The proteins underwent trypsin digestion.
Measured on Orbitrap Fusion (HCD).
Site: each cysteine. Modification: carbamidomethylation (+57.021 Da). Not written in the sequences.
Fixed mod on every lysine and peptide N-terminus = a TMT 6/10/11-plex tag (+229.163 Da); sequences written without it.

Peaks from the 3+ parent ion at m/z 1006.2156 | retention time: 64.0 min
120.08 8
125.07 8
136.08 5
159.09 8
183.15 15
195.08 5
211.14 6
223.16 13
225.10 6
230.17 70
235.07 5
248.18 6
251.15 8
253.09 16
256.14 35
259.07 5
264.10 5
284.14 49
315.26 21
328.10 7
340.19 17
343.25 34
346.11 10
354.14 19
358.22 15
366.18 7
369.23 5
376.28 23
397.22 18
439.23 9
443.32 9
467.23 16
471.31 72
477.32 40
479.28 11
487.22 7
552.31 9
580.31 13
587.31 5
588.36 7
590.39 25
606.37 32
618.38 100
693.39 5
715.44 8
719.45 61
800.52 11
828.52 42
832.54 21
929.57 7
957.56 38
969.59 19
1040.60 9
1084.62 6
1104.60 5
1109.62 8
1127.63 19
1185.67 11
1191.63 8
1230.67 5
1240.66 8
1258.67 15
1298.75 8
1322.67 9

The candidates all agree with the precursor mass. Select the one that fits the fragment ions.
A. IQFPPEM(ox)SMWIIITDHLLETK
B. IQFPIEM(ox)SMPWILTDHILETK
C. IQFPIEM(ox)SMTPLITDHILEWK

Final answer: B, IQFPIEM(ox)SMPWILTDHILETK. b and y ions that find a matching peak: 13 for A, 18 for B and 10 for C.

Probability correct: 0.98
Marked peaks: 120.08: imm. F, 159.09: imm. W, 183.15: internal-PI-CO, 211.14: internal-PI, 223.16: internal-HI-CO, 225.10: internal-DH-CO, 230.17: tag ion, 235.07: internal-M(ox)S, 251.15: internal-HI, 253.09: internal-DH, 256.14: internal-PW-CO, 284.14: internal-PW, 315.26: a1, 340.19: internal-PIE, 343.25: b1, 354.14: internal-TDH, 366.18: internal-DHI, 376.28: y1, 397.22: internal-PWI, 443.32: a2, 467.23: internal-LTDH, 471.31: b2, 477.32: y2, 487.22: internal-PIEM(ox), 588.36: y3-H2O, 590.39: a3, 606.37: y3, 618.38: b3, 715.44: b4, 719.45: y4, 800.52: a5, 828.52: b5, 832.54: y5, 929.57: a6, 957.56: b6, 969.59: y6, 1040.60: b7-CH4SO, 1084.62: y7, 1104.60: b7, 1127.63: b8-CH4SO, 1185.67: y8, 1191.63: b8, 1258.67: b9-CH4SO, 1298.75: y9, 1322.67: b9